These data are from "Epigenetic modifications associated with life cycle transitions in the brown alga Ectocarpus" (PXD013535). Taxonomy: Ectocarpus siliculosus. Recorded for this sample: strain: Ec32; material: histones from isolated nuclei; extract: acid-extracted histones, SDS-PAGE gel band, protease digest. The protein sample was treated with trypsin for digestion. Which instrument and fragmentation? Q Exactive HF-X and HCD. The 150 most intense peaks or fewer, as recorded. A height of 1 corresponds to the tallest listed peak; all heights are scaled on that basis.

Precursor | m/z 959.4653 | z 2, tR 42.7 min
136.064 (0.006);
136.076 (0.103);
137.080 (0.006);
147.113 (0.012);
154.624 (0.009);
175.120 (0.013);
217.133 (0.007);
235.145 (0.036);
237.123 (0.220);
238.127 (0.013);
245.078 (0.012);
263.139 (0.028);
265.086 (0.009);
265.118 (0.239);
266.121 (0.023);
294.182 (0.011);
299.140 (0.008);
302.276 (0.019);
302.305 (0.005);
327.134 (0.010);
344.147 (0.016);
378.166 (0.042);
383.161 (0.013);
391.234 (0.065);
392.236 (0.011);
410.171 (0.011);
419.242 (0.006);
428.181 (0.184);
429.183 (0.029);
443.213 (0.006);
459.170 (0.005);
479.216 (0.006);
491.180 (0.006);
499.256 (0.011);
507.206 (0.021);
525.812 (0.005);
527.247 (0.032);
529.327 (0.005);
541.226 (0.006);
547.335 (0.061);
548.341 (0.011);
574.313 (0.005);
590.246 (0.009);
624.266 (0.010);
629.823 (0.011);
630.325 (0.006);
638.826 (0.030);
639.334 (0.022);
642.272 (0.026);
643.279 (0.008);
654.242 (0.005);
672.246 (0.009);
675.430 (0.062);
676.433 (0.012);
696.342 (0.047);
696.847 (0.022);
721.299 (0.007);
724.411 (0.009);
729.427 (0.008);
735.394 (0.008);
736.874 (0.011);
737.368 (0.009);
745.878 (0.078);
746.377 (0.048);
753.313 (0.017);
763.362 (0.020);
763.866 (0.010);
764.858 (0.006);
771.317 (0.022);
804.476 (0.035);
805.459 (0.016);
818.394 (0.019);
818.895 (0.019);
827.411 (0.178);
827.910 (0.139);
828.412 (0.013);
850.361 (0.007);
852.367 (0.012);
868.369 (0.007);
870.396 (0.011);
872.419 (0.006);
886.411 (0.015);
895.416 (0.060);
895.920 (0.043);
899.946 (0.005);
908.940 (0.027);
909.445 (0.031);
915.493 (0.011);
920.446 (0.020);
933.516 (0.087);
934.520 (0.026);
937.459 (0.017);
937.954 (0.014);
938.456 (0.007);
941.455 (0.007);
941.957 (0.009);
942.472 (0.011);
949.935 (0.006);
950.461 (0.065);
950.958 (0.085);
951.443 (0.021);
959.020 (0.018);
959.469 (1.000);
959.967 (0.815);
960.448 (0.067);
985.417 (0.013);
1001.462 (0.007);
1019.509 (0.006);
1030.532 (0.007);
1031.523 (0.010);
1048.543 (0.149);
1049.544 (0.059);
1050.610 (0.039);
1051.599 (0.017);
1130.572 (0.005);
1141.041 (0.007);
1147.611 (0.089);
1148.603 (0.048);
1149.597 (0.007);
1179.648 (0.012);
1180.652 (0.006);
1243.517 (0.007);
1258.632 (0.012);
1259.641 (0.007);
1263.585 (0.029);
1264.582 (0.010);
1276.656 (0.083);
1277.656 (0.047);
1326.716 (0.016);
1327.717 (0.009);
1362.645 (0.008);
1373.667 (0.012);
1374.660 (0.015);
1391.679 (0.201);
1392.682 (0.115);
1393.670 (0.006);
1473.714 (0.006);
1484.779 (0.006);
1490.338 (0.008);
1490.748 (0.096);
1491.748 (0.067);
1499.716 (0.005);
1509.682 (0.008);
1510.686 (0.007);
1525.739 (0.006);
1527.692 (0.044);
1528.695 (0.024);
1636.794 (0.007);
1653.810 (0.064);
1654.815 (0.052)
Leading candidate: TYYVDEVDEEKRPFK - confident
PTMs: none; Chemical formula: C87H128N20O29; Cleavages seen: 14 of 14; Protein's organism: Ectocarpus siliculosus
Fragment annotation: 959.469 [precursor(2+)], 959.967 [precursor(2+) 13C], 265.118 [b2], 237.123 [a2], 1391.679 [y11], 428.181 [b3], 827.411 [y13(2+)], 1048.543 [y8], 827.910 [y13(2+) 13C], 1392.682 [y11 13C], 136.076 [imm(Y)], 1490.748 [y12], 1147.611 [y9], 933.516 [y7], 950.958 [precursor-17(2+)], 1276.656 [y10], 745.878 [y12(2+)], 1491.748 [y12 13C], 391.234 [y3], 950.461 [precursor-18(2+)], 1653.810 [y13], 675.430 [y5], 547.335 [y4], 1049.544 [y8 13C], 1654.815 [y13 13C], 746.377 [y12(2+) 13C], 696.342 [y11(2+)], 1277.656 [y10 13C], 1527.692 [b12], 378.166 [YVD internal], 235.145 [YV-28 internal], 804.476 [y6], 527.247 [b4], 909.445 [y14(2+) 13C], 638.826 [y10(2+)], 429.183 [b3 13C], 263.139 [YV internal], 908.940 [y14(2+)], 642.272 [b5], 934.520 [y7 13C], 1528.695 [b12 13C], 266.121 [b2 13C], 771.317 [b6], 696.847 [y11(2+) 13C], 507.206 [YVDE internal], 753.313 [b6-18], 344.147 [VDE internal], 1374.660 [y11-17], 886.411 [b14(2+)], 828.412 [y13(2+) 13C2], 238.127 [a2 13C], 985.417 [b8], 245.078 [DE internal], 1373.667 [y11-18], 676.433 [y5 13C], 1258.632 [y10-18], 147.113 [y1], 499.256 [a4], 410.171 [b3-18], 548.341 [y4 13C], 736.874 [y12-18(2+)], 870.396 [b7], 629.823 [y10-18(2+)], 392.236 [y3 13C], 294.182 [y2], 624.266 [b5-18], 327.134 [YY internal], 1031.523 [y8-17], 643.279 [b5 13C], 299.140 [YY-28 internal], 1509.682 [b12-18], 1510.686 [b12-18 13C], 1030.532 [y8-18], 1636.794 [y13-17], 1259.641 [y10-18 13C], 1473.714 [y12-17], 137.080 [imm(Y) 13C], 630.325 [y10-18(2+) 13C], 443.213 [VDEV internal], 541.226 [YYVD internal], 459.170 [DEVD internal], 574.313 [y9(2+)], 529.327 [y4-18]